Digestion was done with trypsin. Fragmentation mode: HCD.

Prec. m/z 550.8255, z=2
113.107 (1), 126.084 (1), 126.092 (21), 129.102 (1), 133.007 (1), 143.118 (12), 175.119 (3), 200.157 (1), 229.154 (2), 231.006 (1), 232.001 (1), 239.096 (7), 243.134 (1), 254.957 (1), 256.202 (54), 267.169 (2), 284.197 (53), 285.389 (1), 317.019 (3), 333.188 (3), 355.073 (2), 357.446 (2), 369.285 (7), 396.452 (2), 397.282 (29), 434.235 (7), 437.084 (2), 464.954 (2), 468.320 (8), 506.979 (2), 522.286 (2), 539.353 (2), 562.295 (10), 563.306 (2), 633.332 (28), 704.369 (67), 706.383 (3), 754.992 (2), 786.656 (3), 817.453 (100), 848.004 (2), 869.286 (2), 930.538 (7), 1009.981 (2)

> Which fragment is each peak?
143.118 -> a1 | 175.119 -> y1 | 256.202 -> a2 | 267.169 -> b2-NH3 | 284.197 -> b2 | 333.188 -> y3 | 369.285 -> a3 | 397.282 -> b3 | 434.235 -> y4 | 468.320 -> b4 | 539.353 -> b5 | 562.295 -> y5 | 633.332 -> y6 | 704.369 -> y7 | 817.453 -> y8 | 930.538 -> y9

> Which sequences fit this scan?
1. [+42.0106]-KLIAAQTGTR (highly likely)
2. K[+42.0106]LIAAQTGTR (less likely)
Localization is not certain.